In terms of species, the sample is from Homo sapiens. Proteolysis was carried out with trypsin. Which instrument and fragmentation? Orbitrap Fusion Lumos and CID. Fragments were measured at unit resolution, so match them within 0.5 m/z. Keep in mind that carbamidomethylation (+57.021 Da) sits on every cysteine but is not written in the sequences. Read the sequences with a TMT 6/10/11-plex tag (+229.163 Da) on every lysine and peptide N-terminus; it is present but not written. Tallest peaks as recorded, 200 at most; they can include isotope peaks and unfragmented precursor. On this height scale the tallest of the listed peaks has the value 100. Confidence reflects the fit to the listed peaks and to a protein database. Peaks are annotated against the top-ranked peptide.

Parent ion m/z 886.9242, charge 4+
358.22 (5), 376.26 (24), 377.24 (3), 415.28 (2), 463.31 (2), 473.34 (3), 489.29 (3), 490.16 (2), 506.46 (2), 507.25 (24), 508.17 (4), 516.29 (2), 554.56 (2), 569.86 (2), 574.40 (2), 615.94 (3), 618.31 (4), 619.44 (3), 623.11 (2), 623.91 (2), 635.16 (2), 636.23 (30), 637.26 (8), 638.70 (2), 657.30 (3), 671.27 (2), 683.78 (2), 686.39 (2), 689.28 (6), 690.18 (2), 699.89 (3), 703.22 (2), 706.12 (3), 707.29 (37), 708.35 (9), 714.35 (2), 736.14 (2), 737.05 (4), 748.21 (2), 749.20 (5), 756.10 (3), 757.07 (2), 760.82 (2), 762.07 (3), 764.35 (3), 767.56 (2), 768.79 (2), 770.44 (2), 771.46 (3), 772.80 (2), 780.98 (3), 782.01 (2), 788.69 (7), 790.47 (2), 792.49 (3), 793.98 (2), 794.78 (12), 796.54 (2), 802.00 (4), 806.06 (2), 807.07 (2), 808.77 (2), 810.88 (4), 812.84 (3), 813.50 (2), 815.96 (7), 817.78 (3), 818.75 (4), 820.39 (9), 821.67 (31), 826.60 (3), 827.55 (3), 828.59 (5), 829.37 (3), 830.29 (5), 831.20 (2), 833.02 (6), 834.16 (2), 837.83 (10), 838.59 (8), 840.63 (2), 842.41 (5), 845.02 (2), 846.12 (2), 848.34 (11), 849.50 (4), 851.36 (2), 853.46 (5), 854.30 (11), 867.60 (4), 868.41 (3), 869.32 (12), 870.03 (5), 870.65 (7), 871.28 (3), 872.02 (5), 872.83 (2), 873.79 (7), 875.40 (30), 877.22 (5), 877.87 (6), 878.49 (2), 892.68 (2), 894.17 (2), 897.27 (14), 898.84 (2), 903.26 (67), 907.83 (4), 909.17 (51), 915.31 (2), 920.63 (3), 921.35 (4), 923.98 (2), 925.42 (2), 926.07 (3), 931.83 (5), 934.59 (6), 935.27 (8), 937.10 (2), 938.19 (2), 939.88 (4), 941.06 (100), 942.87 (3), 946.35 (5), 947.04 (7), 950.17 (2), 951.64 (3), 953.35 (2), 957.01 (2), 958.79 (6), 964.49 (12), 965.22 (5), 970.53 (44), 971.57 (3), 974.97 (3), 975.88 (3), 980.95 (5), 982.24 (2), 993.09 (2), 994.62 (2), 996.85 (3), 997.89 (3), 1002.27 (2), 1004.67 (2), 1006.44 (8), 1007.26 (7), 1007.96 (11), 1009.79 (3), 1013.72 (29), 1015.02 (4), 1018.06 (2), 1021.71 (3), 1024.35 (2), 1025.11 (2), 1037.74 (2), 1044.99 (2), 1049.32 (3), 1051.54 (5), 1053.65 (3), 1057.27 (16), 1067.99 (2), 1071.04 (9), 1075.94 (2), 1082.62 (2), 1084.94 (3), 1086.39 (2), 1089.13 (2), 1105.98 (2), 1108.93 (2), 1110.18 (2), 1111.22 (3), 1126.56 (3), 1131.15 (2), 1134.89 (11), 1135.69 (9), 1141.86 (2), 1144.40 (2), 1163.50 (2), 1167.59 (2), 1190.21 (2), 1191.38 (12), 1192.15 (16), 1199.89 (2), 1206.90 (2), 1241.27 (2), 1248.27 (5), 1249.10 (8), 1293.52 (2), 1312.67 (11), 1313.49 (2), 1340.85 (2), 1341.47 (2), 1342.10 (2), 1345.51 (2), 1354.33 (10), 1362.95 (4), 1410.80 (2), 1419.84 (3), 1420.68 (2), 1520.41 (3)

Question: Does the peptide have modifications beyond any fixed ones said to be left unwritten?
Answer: Yes; phosphorylation on S3.

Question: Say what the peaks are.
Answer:
m/z 376.26: y1
m/z 507.25: y2
m/z 636.23: y3
m/z 707.29: y4
m/z 820.39: y5
m/z 1163.50: y8
m/z 1006.44: b12^2
m/z 1071.04: b13^2
m/z 1134.89: b14^2
m/z 1191.38: b15^2
m/z 1312.67: b17^2
m/z 1354.33: b18-H2O^2
m/z 377.24: y1+i
m/z 508.17: y2+i
m/z 637.26: y3+i
m/z 708.35: y4+i

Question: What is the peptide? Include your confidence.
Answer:
* QPS(ph)KEEEEEEEEEQLNQTLAEMK - almost certain, 99%

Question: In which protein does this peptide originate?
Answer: pre-rRNA 2'-O-ribose RNA methyltransferase FTSJ3 (FTSJ3, Q8IY81), residues 354 to 376.

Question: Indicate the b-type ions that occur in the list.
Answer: b12, b13, b14, b15 and b17.

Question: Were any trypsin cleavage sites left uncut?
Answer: The enzyme failed to cut after K4, giving a count of 1.